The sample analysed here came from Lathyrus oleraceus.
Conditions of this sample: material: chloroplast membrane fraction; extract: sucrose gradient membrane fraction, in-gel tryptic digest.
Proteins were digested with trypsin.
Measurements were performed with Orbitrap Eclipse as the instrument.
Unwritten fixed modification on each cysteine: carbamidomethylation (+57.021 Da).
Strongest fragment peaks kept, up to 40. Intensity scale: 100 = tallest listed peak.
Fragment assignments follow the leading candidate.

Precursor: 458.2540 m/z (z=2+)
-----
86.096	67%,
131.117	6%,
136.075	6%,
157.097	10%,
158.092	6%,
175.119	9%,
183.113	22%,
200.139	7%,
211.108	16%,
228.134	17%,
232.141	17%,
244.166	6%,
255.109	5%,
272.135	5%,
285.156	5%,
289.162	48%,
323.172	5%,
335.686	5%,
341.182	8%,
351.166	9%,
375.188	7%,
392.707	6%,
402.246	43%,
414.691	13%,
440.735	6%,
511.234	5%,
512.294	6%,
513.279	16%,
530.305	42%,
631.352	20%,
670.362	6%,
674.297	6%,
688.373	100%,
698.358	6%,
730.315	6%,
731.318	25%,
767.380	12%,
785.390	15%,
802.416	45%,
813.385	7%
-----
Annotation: 175.119 = y1 +R | 232.141 = y2 +G | 289.162 = y3 +G | 402.246 = y4 +I | 530.305 = y5 +Q | 631.352 = y6 +T | 688.373 = y7 +G | 802.416 = y8 +N | 228.134 = b2 +LN | 285.156 = b3 +G | 158.092 = y1-NH3 | 272.135 = y3-NH3 | 513.279 = y5-NH3 | 670.362 = y7-H2O | 335.686 = y7-H2O^2 | 785.390 = y8-NH3 | 392.707 = y8-H2O^2 | 211.108 = b2-NH3 | 200.139 = a2 | 86.096 = immonium L/I
Suggested sequence: LNGTQIGGR, probability 0.99
PTMs: none; Molecular formula: C37H66N14O13; Mass error: +0.1 ppm; Share of listed intensity explained: 74%; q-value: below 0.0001; Measured neutral mass: 914.493 Da; Residues whose order the peaks leave open: none